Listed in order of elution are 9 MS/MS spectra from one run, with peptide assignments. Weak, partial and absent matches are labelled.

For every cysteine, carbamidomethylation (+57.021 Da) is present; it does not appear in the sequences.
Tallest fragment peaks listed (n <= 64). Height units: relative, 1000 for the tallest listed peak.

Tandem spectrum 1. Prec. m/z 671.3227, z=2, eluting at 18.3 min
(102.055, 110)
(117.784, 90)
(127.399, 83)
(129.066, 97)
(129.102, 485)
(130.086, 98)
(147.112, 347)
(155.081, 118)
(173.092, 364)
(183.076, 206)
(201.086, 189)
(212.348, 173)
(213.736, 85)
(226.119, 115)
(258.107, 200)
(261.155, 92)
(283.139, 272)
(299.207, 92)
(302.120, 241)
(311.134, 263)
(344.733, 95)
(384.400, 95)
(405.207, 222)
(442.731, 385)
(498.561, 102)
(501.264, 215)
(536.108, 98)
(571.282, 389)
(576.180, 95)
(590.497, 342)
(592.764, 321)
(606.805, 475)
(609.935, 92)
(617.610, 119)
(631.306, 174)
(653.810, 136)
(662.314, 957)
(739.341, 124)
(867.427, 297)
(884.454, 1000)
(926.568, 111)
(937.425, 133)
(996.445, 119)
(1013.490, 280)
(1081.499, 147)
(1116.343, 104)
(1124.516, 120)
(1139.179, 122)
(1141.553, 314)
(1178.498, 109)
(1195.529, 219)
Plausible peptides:
1) EAGAEPRPESGNK (99%)
Modifications: none | Cleavages seen: 9 of 12 | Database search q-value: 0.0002 | Protein: Alpha-1,2-mannosyltransferase ALG9 (Alg9, Q8VDI9)
Fragment annotation:
m/z 884.45: y8
m/z 662.31: precursor-H2O++
m/z 129.10: y1-H2O
m/z 606.81: y12++
m/z 571.28: y11++
m/z 442.73: y8++
m/z 173.09: a2
m/z 147.11: y1
m/z 1141.55: y11
m/z 867.43: y8-NH3
m/z 1013.49: y9
m/z 311.13: b4-H2O
m/z 405.21: y4
m/z 1195.53: b12
m/z 183.08: b2-H2O
m/z 258.11: b3
m/z 201.09: b2
m/z 631.31: y6
m/z 937.43: b9
m/z 102.06: a1
m/z 1178.50: b12-NH3
m/z 130.09: y1-NH3
m/z 129.07: int(AG)
m/z 261.16: y2

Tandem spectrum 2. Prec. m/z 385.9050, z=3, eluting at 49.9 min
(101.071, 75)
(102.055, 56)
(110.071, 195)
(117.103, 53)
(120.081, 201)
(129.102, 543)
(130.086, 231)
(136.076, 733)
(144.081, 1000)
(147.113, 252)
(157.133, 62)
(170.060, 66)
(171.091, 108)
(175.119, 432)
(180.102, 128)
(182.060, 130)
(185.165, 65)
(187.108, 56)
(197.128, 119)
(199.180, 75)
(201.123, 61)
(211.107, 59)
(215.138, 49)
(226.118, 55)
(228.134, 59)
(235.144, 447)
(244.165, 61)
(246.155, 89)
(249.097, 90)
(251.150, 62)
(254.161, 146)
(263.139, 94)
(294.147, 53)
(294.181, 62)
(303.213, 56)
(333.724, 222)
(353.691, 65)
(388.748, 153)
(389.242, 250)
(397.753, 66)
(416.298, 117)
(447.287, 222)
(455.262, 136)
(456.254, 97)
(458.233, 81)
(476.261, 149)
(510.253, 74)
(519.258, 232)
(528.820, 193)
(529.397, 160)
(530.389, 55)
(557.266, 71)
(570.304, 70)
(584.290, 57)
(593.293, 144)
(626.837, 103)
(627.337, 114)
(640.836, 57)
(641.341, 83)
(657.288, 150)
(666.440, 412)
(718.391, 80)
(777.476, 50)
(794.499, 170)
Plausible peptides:
1) VYVQHLLKR (99%)
Modifications: none | Cleavages seen: 7 of 8 | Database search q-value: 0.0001 | Protein: NADPH--cytochrome P450 reductase (Por, P37040)
Fragment annotation:
m/z 136.08: imm Y
m/z 235.14: a2
m/z 175.12: y1
m/z 666.44: y5
m/z 389.24: y6-NH3++
m/z 447.29: y7++
m/z 333.72: y5++
m/z 110.07: imm H
m/z 528.82: y8++
m/z 794.50: y6
m/z 416.30: y3
m/z 263.14: b2
m/z 101.07: imm Q
m/z 397.75: y6++
m/z 303.21: y2
m/z 777.48: y6-NH3

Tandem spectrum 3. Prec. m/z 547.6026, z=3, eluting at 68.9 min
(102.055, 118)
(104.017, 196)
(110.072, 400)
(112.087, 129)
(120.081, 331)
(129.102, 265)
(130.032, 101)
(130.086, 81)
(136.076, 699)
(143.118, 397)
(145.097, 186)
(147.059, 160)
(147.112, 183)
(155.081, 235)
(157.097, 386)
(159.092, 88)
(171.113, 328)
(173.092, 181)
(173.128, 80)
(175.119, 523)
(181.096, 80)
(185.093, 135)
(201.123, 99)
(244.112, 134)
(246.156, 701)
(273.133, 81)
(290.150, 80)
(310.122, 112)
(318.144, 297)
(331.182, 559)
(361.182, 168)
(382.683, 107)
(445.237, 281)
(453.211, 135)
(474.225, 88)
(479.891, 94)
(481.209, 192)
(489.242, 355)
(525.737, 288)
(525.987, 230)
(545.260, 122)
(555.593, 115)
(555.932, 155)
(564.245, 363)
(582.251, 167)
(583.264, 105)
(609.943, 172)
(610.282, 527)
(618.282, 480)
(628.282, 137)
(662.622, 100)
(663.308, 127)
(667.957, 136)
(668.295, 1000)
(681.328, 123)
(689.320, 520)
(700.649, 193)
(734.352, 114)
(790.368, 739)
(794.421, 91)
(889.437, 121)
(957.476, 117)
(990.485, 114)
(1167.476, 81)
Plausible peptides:
1) VAPGYYTVTAEQDAR (99%)
Modifications: none | Cleavages seen: 10 of 14 | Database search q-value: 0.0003 | Protein: Integrin beta-4 (Itgb4, A2A863)
Fragment annotation:
m/z 790.37: y7
m/z 246.16: y2
m/z 136.08: imm Y
m/z 175.12: y1
m/z 689.32: y6
m/z 618.28: y5
m/z 143.12: a2
m/z 489.24: y4
m/z 171.11: b2
m/z 318.14: int(PGY)
m/z 481.21: int(PGYY)
m/z 361.18: y3
m/z 582.25: int(PGYYT)
m/z 112.09: imm R-NH3
m/z 681.33: int(PGYYTV)
m/z 889.44: y8
m/z 102.06: imm E
m/z 990.49: y9
m/z 734.35: b7-H2O
m/z 181.10: y3++

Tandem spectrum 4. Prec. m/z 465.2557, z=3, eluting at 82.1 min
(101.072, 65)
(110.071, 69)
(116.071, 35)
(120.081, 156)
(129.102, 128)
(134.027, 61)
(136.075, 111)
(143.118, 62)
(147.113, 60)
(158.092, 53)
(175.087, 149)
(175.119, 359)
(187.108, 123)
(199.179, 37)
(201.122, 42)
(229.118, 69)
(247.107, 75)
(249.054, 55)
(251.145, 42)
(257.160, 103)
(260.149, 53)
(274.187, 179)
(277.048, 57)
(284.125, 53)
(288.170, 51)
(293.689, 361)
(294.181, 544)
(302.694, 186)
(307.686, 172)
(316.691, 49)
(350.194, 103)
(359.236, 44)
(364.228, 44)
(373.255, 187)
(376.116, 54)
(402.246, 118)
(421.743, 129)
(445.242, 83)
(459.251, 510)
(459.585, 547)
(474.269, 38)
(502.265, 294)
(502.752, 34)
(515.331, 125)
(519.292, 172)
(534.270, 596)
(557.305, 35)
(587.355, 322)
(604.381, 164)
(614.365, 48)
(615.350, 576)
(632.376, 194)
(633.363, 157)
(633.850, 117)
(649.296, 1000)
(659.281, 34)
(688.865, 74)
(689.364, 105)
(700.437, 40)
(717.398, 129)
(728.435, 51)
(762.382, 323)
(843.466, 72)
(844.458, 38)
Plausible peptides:
1) GAFQSLTGLQMLK (65%)
2) none of these (35%)
Fragment annotation:
m/z 615.35: y5-NH3
m/z 459.59: precursor-H2O+++ isotope
m/z 459.25: precursor-H2O+++
m/z 762.38: b8
m/z 502.27: y4-NH3
m/z 632.38: y5
m/z 519.29: y4
m/z 120.08: imm F
m/z 129.10: y1-H2O
m/z 101.07: a2
m/z 147.11: y1
m/z 260.15: y4++
m/z 316.69: y5++

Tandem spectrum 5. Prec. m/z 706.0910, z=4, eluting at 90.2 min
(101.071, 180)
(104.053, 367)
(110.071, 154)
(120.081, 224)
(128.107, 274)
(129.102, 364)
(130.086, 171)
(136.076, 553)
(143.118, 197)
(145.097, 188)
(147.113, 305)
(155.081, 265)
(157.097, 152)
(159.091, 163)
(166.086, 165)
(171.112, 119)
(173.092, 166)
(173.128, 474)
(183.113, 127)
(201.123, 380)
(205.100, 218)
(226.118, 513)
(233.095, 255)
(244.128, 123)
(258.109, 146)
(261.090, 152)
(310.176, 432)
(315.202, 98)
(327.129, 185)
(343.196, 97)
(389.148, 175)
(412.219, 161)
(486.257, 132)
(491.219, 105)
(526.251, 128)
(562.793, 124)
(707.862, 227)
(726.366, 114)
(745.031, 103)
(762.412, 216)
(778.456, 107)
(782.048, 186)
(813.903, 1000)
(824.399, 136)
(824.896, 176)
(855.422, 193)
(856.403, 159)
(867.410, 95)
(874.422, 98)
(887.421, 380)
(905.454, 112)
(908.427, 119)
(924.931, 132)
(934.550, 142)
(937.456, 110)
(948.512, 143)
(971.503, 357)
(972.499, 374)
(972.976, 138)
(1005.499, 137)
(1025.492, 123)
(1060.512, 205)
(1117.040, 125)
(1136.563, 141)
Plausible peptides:
1) VTMEQLATVHHEM(+15.99)GHVQYYLQYK (90%)
Modifications: oxidation on M13 | Cleavages seen: 9 of 22 | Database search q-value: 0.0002 | Protein: Angiotensin-converting enzyme (Ace, P09470)
Fragment annotation:
m/z 136.08: imm Y
m/z 173.13: a2
m/z 310.18: y2
m/z 201.12: b2
m/z 104.05: imm M
m/z 129.10: y1-H2O
m/z 147.11: y1
m/z 1060.51: y17++
m/z 101.07: imm Q
m/z 824.90: y13-CH4SO++ isotope
m/z 389.15: int(MEQ)
m/z 130.09: y1-NH3
m/z 856.40: y13++
m/z 110.07: imm H
m/z 1005.50: y7
m/z 824.40: y13-CH4SO++
m/z 924.93: y14++
m/z 183.11: b2-H2O
m/z 1117.04: y18++
m/z 745.03: y18+++
m/z 874.42: b8

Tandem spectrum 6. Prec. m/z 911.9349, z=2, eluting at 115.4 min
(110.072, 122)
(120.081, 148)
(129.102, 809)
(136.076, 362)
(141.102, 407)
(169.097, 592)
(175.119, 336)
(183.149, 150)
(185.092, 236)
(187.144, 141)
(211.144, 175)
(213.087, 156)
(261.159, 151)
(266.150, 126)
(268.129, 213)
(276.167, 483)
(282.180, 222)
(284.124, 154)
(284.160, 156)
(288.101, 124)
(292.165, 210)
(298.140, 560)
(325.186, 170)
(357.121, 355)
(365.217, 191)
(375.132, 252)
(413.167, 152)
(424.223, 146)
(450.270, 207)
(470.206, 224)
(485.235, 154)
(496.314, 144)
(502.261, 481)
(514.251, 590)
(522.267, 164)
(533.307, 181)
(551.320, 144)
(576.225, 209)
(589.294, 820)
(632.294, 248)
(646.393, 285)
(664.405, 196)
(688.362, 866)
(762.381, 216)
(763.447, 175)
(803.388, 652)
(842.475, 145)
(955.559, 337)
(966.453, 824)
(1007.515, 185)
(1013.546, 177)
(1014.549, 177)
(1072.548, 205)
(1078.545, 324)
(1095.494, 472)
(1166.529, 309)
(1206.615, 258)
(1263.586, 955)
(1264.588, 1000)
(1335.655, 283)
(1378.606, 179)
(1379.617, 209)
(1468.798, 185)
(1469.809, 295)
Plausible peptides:
1) (+42.01)-MNSLEQAEDLKAFER (90%)
Modifications: acetylation on the N-terminus | Cleavages seen: 9 of 14 | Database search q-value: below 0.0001 | Protein: Nuclear envelope phosphatase-regulatory subunit 1 (Cnep1r1, Q3UJ81)
Fragment annotation:
m/z 357.12: b3-H2O
m/z 175.12: y1
m/z 1078.55: y9
m/z 1335.66: y11
m/z 1206.62: y10
m/z 375.13: b3
m/z 470.21: b4-H2O
m/z 1007.52: y8
m/z 763.45: y6
m/z 522.27: y4
m/z 120.08: imm F
m/z 288.10: b2
Likely interfering peptide: YKPAPLATLPSTLDPAEYDVSPETR (3+), giving y2 276.17, b2 292.17, y4 502.26, y5 589.29, y6 688.36, y7 803.39, b8 842.48, b9 955.56, y8 966.45, y9 1095.49, y10 1166.53, y11 1263.59, y12 1378.61, b14 1468.80

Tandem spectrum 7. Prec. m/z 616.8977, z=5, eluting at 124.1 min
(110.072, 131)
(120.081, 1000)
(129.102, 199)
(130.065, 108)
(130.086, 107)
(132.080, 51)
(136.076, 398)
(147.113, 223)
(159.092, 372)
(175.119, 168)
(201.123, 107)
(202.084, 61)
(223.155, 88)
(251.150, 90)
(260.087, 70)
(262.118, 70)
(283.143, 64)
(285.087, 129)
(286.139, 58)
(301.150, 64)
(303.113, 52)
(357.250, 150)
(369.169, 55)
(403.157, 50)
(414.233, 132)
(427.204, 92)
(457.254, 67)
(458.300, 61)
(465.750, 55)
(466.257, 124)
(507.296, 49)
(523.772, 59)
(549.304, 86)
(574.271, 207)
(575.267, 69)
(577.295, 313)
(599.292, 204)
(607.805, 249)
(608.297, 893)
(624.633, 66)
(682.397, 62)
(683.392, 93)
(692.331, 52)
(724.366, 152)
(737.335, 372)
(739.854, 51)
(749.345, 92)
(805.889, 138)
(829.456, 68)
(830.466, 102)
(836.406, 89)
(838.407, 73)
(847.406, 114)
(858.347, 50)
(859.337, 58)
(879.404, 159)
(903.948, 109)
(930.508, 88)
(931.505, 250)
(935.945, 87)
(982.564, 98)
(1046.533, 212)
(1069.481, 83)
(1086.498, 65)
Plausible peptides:
1) KGDIYFNSGDLLM(+15.99)IDRENFVYFHDR (99%)
Modifications: oxidation on M13 | Cleavages seen: 14 of 24 | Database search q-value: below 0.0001 | Protein: Long-chain fatty acid transport protein 2 (Slc27a2, O35488)
Fragment annotation:
m/z 120.08: imm F
m/z 136.08: imm Y
m/z 737.34: y5
m/z 577.30: b5
m/z 574.27: y4
m/z 175.12: y1
m/z 879.40: y13++
m/z 724.37: b6
m/z 805.89: y12++
m/z 414.23: b4
m/z 110.07: imm H
m/z 847.41: y13-CH4SO++
m/z 903.95: y14-CH4SO++
m/z 749.35: y11++
m/z 427.20: y3
m/z 836.41: y6
m/z 935.95: y14++
m/z 549.30: a5
m/z 838.41: b7
m/z 260.09: int(SGD)
m/z 262.12: int(FN)
m/z 301.15: b3
m/z 283.14: b3-H2O
m/z 286.14: int(GDI)
m/z 369.17: y5++

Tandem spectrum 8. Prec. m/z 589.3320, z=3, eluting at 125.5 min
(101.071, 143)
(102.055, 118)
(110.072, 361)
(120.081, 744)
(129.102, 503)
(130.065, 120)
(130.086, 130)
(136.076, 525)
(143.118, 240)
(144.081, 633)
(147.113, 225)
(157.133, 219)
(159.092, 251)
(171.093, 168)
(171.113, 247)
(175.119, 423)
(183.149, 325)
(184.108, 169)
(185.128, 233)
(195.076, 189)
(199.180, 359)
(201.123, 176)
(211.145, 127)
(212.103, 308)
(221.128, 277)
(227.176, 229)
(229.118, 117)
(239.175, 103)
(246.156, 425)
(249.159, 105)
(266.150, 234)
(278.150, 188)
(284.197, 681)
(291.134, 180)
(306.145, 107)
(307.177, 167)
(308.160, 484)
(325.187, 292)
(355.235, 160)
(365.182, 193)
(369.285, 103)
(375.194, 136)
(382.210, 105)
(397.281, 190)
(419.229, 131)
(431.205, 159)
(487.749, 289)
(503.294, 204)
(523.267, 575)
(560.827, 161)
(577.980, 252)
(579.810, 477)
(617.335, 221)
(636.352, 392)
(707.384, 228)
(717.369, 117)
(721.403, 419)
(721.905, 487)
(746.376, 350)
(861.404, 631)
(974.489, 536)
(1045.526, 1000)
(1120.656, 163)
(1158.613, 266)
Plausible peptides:
1) NPLGLLIALDENKEAR (99%)
Modifications: none | Cleavages seen: 14 of 15 | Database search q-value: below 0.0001 | Protein: Sucrase-isomaltase, intestinal (Mgam, A0A571BF69)
Fragment annotation:
m/z 1045.53: y9
m/z 284.20: int(LGL)
m/z 861.40: y7
m/z 523.27: y9++
m/z 974.49: y8
m/z 721.91: y13++ isotope
m/z 308.16: b3-NH3
m/z 579.81: y10++
m/z 246.16: y2
m/z 175.12: y1
m/z 721.40: y13++
m/z 636.35: y11++
m/z 199.18: int(LL-CO)
m/z 746.38: y6
m/z 183.15: int(PL-CO)
m/z 212.10: b2
m/z 325.19: b3
m/z 487.75: y8++
m/z 1158.61: y10
m/z 171.11: int(LG)
m/z 143.12: int(LG-CO)
m/z 185.13: int(IA)
m/z 227.18: int(LL)
m/z 617.34: y5
m/z 157.13: int(IA-CO)
m/z 503.29: y4
m/z 365.18: b4-NH3
m/z 397.28: int(LGLL)
m/z 195.08: b2-NH3
m/z 201.12: int(LD-CO)
m/z 184.11: a2
m/z 307.18: b3-H2O
m/z 431.21: y7++
m/z 375.19: y3
m/z 211.15: int(PL)
m/z 102.06: imm E
m/z 229.12: int(LD)
m/z 382.21: b4

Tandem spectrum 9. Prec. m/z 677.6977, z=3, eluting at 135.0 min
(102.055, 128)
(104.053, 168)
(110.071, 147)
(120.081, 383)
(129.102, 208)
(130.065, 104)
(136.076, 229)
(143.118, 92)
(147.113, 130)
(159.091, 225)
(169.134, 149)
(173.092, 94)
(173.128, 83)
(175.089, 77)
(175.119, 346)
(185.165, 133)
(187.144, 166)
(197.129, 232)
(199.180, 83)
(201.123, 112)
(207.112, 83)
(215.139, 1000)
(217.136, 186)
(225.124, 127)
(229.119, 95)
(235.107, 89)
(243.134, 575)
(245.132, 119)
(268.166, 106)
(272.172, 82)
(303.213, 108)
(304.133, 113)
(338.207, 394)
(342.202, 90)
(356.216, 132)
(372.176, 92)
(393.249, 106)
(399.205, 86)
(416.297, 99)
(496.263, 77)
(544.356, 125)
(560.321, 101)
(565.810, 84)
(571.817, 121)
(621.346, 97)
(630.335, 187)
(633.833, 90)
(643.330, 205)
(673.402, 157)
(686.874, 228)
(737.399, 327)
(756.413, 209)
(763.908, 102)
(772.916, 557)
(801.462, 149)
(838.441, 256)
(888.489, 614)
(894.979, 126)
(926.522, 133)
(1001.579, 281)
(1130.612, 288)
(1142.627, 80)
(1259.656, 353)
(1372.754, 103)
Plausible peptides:
1) ELLMATLEELSQEQLKR (99%)
Modifications: none | Cleavages seen: 15 of 16 | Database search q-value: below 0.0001 | Protein: NACHT, LRR and PYD domains-containing protein 6 (Nlrp6, Q91WS2)
Fragment annotation:
m/z 215.14: a2
m/z 888.49: y7
m/z 243.13: b2
m/z 772.92: y13++
m/z 338.21: b3-H2O
m/z 1259.66: y10
m/z 175.12: y1
m/z 737.40: y12++
m/z 1130.61: y9
m/z 1001.58: y8
m/z 838.44: y14++
m/z 686.87: y11++
m/z 630.34: y10++
m/z 217.14: int(LM-CO)
m/z 104.05: imm M
m/z 673.40: y5
m/z 801.46: y6
m/z 356.22: b3
m/z 102.06: a1
m/z 225.12: b2-H2O
m/z 894.98: y15++
m/z 544.36: y4
m/z 245.13: int(LM)
m/z 304.13: int(MAT)
m/z 201.12: int(LS)
m/z 303.21: y2
m/z 1372.75: y11
m/z 763.91: y13-H2O++
m/z 416.30: y3
m/z 173.09: int(AT)
m/z 372.18: int(LEE)
m/z 565.81: y9++
m/z 173.13: int(LS-CO)

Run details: Origin (species): Mus musculus. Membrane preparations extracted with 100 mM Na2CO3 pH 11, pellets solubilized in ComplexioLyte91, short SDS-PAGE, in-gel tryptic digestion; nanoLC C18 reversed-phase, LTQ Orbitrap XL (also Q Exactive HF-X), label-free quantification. Conditions of this sample: genotype: wild type; material: intestine; extract: integral membrane fraction (carbonate-extracted); time: adult. The digestion used trypsin.